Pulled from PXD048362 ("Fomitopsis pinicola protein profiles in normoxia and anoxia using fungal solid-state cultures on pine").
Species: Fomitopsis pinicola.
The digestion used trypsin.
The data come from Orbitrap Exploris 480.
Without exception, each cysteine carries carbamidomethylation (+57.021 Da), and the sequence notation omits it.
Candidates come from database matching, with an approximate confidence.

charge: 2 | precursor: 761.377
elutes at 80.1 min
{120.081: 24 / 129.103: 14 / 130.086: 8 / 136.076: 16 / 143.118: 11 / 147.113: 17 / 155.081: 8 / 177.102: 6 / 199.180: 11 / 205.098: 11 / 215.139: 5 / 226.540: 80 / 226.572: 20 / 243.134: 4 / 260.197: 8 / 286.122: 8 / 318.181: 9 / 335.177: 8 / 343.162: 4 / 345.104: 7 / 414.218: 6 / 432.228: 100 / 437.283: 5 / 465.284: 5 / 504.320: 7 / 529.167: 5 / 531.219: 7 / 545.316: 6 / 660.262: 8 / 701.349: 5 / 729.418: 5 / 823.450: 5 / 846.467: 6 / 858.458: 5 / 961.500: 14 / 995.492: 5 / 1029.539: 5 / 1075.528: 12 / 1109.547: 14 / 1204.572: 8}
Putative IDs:
#1 FGLEGCEALIPGMK (99%)
Mods: only the fixed ones
Calculated mass: 1520.7367 Da
Share of listed intensity explained: 50%
Cleavages seen: 7 of 13
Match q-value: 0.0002
Neutral mass: 1520.739 Da
Order taken from the database: F1-G2, G5-L9, G12-M13
Ion assignments:
120.081	immonium F
129.103	y_1-H2O+
130.086	y_1-NH3+
147.113	y_1+
155.081	internal PG
177.102	a_2+
205.098	b_2+
215.139	internal LE-CO
243.134	internal LE
286.122	internal PGM
318.181	b_3+
335.177	y_3+
414.218	y_4-H2O+
432.228	y_4+
545.316	y_5+
1075.528	y_10+
1204.572	y_11+